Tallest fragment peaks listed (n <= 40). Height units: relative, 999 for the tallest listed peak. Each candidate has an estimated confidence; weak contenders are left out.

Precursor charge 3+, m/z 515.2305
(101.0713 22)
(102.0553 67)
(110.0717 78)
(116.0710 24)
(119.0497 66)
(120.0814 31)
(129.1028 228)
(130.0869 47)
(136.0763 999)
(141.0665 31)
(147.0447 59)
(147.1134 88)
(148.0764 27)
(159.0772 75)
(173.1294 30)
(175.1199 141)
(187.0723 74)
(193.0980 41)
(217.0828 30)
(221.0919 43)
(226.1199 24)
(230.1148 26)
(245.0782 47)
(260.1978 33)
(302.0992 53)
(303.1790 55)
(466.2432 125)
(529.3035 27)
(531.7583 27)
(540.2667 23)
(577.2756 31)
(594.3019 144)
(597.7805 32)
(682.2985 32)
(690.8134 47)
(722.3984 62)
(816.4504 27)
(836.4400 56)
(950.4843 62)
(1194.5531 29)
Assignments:
y1 175.1199
y2 303.1790
y3 466.2432
y4 594.3019
y5 722.3984
y6 836.4400
y7 950.4843
y8++ 540.2667
y9 1194.5531
y9++ 597.7805
y11++ 690.8134
b2 221.0919
y4-NH3 577.2756
y8-NH3++ 531.7583
y11-NH3++ 682.2985
a2 193.0980
int. GE-CO 159.0772
int. GE 187.0723
int. ED-CO 217.0828
int. ED 245.0782
int. GED 302.0992
immonium Q 101.0713
immonium E 102.0553
immonium Y 136.0763
Proposed sequence: YGEDENNKQYQR
P(correct): 99%
Modified residues: none
Monoisotopic mass: 1542.6699 Da
Error: -0.1 ppm
Cleavages seen: 11 of 11
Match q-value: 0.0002
Order not shown by the fragments: none

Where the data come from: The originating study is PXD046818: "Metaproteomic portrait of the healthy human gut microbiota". Conditions of this sample: organism: human gut metagenome; material: feces; clinical group: healthy. Protease: trypsin. Spectra were recorded on orbitrap using HCD fragmentation.